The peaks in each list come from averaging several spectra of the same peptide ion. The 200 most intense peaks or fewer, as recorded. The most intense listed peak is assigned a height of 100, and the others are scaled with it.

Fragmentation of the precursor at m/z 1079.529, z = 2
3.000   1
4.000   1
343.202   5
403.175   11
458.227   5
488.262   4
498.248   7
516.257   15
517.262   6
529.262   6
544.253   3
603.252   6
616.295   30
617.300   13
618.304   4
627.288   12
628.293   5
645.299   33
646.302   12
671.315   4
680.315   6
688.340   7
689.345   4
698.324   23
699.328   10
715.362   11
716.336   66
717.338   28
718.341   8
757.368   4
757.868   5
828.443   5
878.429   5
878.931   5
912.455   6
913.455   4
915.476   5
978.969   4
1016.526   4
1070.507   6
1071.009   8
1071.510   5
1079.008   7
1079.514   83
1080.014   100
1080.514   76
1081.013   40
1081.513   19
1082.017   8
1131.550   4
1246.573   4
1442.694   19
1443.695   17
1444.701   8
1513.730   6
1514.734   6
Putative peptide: TTAELEAPVDDTSLVSADAPR 99%
PTMs: none
Molecular formula: C90H148N24O37
Theoretical neutral mass: 2157.0437 Da
Peaks accounted for: parent^2+ M+1 1080.014, parent^2+ 1079.514, parent^2+ M+2 1080.514, b7 716.336, parent^2+ M+3 1081.013, b6 645.299, y6 616.295, b7 M+1 717.338, b7-H2O 698.324, y14 1442.694, y14 M+1 1443.695, b5 516.257, a6 617.300, b6-H2O 627.288, b6 M+1 646.302, b4 403.175, y7 715.362, b7-H2O M+1 699.328, b7 M+2 718.341, y14 M+2 1444.701, parent-H2O^2+ M+1 1071.009, a7 688.340, b5-H2O 498.248, b9 912.455, y5 529.262, parent-H2O^2+ 1070.507, b5 M+1 517.262, y15 M+1 1514.734, y15 1513.730, y4 458.227, y3 343.202, y9 915.476, parent-H2O^2+ M+2 1071.510, y17^2+ M+1 878.931, b6-H2O M+1 628.293, y17^2+ 878.429, y8 828.443, y15^2+ M+1 757.868, y15^2+ 757.368, y12 1246.573, a5 488.262, y10 1016.526, b9 M+1 913.455, y11 1131.550, a7 M+1 689.345, a6 M+1 618.304

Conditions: The material is from Zea mays. Ions fragmented via CID.